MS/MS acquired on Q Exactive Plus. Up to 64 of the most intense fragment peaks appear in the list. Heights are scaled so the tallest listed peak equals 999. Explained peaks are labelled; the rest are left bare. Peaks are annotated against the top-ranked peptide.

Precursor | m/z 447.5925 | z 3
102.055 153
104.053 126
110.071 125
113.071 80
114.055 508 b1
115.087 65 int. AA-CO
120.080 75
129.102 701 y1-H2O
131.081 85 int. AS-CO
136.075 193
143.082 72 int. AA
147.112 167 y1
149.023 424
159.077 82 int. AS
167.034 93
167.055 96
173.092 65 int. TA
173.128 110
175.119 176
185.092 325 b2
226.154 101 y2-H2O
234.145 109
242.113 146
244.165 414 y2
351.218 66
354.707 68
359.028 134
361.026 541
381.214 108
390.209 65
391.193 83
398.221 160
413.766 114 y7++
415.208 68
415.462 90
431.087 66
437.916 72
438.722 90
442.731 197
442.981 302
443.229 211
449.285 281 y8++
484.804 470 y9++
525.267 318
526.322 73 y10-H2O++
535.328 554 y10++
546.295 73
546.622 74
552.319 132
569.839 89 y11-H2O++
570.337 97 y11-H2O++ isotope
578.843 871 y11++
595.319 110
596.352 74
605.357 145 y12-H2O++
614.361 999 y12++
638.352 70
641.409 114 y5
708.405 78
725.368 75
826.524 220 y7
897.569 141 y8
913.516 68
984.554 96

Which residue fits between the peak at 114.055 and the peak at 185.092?
Spacing 71.037 -> alanine (A), residue mass 71.037.

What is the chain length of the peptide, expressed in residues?
Residue count: 13.

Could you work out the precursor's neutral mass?
A neutral mass of 1339.756 Da follows from (m/z − 1.00728) × 3.

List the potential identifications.
[Acetyl]-AASTAAGKQRIPK
Confidence: high, 99%

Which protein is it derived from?
Crooked neck-like protein 1 (Crnkl1, P63154), residues 2 to 14.

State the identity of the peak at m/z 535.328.
m/z 535.328 = y10++; the last 10 residues (TAAGKQRIPK), charge 2+.

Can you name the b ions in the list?
b1 and b2.